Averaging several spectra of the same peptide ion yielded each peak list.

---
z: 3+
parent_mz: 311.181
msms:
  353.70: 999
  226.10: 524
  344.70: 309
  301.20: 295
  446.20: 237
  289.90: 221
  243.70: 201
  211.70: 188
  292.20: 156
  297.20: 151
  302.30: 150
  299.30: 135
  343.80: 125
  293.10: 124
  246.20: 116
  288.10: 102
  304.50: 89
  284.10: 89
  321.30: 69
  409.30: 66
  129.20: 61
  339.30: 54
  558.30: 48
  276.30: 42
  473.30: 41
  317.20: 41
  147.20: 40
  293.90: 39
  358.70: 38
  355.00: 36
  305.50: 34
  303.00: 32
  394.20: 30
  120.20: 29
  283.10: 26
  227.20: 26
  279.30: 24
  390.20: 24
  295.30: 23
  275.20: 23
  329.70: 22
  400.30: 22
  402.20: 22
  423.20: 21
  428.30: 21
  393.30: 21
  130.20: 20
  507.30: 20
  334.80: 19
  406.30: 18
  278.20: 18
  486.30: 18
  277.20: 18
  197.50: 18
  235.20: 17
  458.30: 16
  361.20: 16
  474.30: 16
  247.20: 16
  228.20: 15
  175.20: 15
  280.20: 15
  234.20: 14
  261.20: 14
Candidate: KPLM[Oxidation]EAVK
Reliability: very high, 99%
Formula: C41H74N10O12S | Theoretical neutral mass: 930.5208 Da | Explained intensity: 56% | Backbone bonds with an ion: 7 of 7 | Protein's organism: Schizosaccharomyces pombe | Order not fixed by the main ion series: none
Matched peaks: y1 (147.20), b2 (226.10), b4++ (243.70), y2 (246.20), y5-H2O++ (288.10), y5++ (297.20), b5-H2O++ or y3-H2O (299.30), y3 (317.20), b3 (339.30), b6++ (343.80), y6-H2O++ (344.70), y6++ (353.70), y7++ (402.20), y4 (446.20)

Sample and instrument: Source organism: Schizosaccharomyces pombe. Fragment ions were generated by CID. Fragment m/z values are accurate only to about 0.5.